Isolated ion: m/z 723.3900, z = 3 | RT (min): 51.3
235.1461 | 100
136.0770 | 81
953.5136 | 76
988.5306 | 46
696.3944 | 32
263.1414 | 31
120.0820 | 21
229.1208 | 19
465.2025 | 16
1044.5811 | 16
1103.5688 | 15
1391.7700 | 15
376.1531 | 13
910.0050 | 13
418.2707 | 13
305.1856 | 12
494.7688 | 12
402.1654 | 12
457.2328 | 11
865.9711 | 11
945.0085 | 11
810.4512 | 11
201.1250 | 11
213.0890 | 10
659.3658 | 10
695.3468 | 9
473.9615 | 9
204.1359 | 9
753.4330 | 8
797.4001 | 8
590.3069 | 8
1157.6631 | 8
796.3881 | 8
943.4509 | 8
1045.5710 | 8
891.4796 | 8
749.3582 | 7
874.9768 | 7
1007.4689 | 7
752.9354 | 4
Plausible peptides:
* YVSAQDLPHIENGGVAVLTGK (confidence 0.99)
Mods: none; Chemical formula: C96H154N26O31; Theoretical neutral mass: 2167.1273 Da; Source protein: Apoptosis-inducing factor 1, mitochondrial (AIFM1, O95831); Protein's organism: Homo sapiens; Observed mass: 2167.148 Da
Fragment assignments:
136.0770 → immonium Y
201.1250 → y4-NH3++
204.1359 → y2
229.1208 → internal-DL
235.1461 → a2
263.1414 → b2
305.1856 → y3
402.1654 → internal-SAQD
418.2707 → y4
696.3944 → y14++
752.9354 → y15++
810.4512 → y16++
865.9711 → y17-NH3++
910.0050 → y18++
945.0085 → y19-NH3++
953.5136 → y19++
1044.5811 → y11
1157.6631 → y12
1391.7700 → y14

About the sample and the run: Species: Homo sapiens. Method used for fragmentation: HCD.